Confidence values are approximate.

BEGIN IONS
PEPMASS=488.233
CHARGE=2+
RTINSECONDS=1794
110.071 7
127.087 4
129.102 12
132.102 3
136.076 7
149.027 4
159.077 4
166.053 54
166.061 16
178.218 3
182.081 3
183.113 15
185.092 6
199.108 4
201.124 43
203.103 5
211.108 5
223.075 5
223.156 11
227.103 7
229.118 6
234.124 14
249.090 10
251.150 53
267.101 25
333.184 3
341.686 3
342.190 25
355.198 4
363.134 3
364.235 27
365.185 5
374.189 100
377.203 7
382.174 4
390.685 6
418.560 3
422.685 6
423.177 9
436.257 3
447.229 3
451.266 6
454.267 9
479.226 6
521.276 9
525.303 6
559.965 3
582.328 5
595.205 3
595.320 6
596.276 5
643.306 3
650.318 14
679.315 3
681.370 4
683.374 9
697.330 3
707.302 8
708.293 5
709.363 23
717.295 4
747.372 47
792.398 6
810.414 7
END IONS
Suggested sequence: IHISSGNTM(ox)
Est. probability: 0.99
Could also be: -
Mods: oxidation on M9; Intensity explained: 39%; Cleavages seen: 6 of 8; Protein match: Intermembrane lipid transfer protein VPS13C (VPS13C, Q709C8)
Identified fragments:
y1	166.05
y2	267.10
b2	251.15
b3	364.24
b4	451.27
b6	595.32
b7	709.36
b8	810.41
y2-CH4SO	203.10
y2-H2O	249.09
y3-H2O	363.13
y6-NH3	595.21
y7-H2O	707.30
y7-NH3	708.29
y8-H2O²⁺	422.69
y8-NH3²⁺	423.18
b8-H2O	792.40
a2	223.16
a7	681.37
parent-H2O²⁺	479.23
H immonium	110.07

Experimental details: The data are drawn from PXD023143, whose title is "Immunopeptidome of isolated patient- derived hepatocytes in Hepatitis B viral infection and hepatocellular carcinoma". Species sampled: Homo sapiens. Experimental condition: extract: HLA-I bound peptides (immunoprecipitation). These peptides were analyzed without prior protease digestion. Instrument = Orbitrap Fusion Lumos; fragmentation = HCD.